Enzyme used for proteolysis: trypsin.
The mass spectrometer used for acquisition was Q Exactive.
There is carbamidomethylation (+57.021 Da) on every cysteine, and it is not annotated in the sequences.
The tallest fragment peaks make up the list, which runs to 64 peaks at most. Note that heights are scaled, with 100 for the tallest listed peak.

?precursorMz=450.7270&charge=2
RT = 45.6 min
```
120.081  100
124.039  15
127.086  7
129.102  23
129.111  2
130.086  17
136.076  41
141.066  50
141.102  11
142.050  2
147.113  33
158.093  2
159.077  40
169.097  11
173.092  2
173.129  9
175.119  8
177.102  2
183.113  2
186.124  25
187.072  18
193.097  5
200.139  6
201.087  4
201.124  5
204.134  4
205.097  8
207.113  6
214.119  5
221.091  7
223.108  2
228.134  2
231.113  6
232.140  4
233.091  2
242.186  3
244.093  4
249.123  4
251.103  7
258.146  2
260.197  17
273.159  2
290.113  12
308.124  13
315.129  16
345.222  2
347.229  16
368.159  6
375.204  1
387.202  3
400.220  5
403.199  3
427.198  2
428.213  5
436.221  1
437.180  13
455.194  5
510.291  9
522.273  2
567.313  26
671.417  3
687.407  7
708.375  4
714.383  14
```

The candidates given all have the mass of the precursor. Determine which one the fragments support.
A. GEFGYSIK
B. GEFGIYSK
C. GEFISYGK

Candidate A: GEFGYSIK. b and y ions matched: 7 for A, 5 for B and 5 for C.

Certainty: near certain
Ion assignments: 120.081 imm F, 129.102 y1-H2O+, 130.086 y1-NH3+, 136.076 imm Y, 147.113 y1+, 159.077 a2+, 173.129 SI-CO internal, 177.102 FG-CO internal, 183.113 SI-H2O internal, 187.072 b2+, 193.097 GY-CO internal, 201.124 SI internal, 205.097 FG internal, 221.091 GY internal, 223.108 YS-CO internal, 233.091 YS-H2O internal, 242.186 y2-H2O+, 251.103 YS internal, 260.197 y2+, 290.113 GYS-H2O internal, 308.124 GYS internal, 347.229 y3+, 368.159 FGY internal, 455.194 FGYS internal, 510.291 y4+, 567.313 y5+, 714.383 y6+